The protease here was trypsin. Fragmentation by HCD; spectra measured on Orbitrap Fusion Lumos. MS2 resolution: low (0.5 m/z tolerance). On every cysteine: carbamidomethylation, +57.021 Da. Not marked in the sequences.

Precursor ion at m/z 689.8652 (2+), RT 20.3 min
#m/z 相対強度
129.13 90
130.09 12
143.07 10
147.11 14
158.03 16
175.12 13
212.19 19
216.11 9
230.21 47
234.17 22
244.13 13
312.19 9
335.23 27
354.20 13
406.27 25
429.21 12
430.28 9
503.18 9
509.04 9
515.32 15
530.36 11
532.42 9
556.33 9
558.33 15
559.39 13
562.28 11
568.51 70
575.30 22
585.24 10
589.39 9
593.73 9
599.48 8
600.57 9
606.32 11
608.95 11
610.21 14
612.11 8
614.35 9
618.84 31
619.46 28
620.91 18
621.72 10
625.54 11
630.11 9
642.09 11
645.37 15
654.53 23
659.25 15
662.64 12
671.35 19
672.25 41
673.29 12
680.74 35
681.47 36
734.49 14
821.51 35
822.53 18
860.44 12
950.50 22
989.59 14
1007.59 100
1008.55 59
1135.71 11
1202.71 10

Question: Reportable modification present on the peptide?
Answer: The answer is no.

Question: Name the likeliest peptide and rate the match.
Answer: AATKGESGASLATSK 0.99

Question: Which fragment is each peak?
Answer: 147.11 (y1), 234.17 (y2), 335.23 (y3), 406.27 (y4), 606.32 (y6), 734.49 (y8), 821.51 (y9), 950.50 (y10), 1007.59 (y11), 1135.71 (y12), 568.51 (y12(2+)), 618.84 (y13(2+)), 654.53 (y14(2+)), 143.07 (b2), 244.13 (b3), 429.21 (b5), 558.33 (b6), 645.37 (b7), 860.44 (b10), 129.13 (y1-18), 589.39 (y6-17), 354.20 (b4-18), 530.36 (a6), 216.11 (a3 or y2-18), 680.74 (precursor-18(2+)), 822.53 (y9 iso1), 1008.55 (y11 iso1)

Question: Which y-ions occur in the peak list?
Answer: y1, y2, y3, y4, y6, y8, y9, y10, y11, y12, y13 and y14.

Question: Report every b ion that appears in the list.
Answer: b2, b3, b5, b6, b7 and b10.

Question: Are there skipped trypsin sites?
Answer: Missed cleavage count: 1; located after K4.

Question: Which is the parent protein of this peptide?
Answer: DNA repair protein, putative (Tb11.01.0530, Q384L8), residues 707 to 721.